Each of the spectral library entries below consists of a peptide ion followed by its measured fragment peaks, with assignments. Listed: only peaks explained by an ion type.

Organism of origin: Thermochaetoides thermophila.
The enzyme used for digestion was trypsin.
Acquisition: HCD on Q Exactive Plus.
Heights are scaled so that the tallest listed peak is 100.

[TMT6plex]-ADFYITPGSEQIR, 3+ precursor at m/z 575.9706
120.08|3.4% F immonium / 136.08|19.5% Y immonium / 155.08|3.1% PG internal / 175.12|7.7% y1 / 215.14|3.6% IT internal / 230.17|6.9% whole tag / 384.70|3.6% y7-H2O++ / 393.71|28.0% y7++ / 416.23|15.6% b2 / 416.26|4.1% y3
535.31|3.3% a3 / 563.30|41.7% b3 / 632.33|10.1% y5 / 672.34|7.9% y6-NH3 / 689.36|34.4% y6 / 698.37|15.0% a4 / 726.36|87.7% b4 / 769.38|5.3% y7-NH3 / 786.41|100.0% y7 / 811.45|5.3% a5
839.45|31.2% b5 / 887.46|17.7% y8 / 922.48|4.6% b6-H2O / 940.50|8.6% b6
How sure: 0.99

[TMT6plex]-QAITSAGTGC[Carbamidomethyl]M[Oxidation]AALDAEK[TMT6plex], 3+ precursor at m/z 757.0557
133.04|7.1% C(cam) immonium / 219.08|9.5% M[Oxidation]A internal / 230.17|24.2% whole tag / 358.23|7.2% b1 / 376.27|49.5% y1 / 379.11|6.3% C[Carbamidomethyl]M[Oxidation]A internal / 429.27|10.6% b2 / 505.32|34.5% y2 / 542.35|29.4% b3 / 576.35|64.7% y3
643.40|22.7% b4 / 673.37|6.6% y4-H2O / 691.38|100.0% y4 / 712.42|9.8% b5-H2O / 730.43|27.6% b5 / 783.45|13.8% b6-H2O / 801.46|41.0% b6 / 804.47|83.9% y5 / 858.49|28.8% b7 / 875.50|51.2% y6
946.54|26.9% y7 / 959.54|26.2% b8 / 998.55|8.5% b9-H2O / 1016.56|28.3% b9 / 1176.59|12.5% b10
How sure: 0.99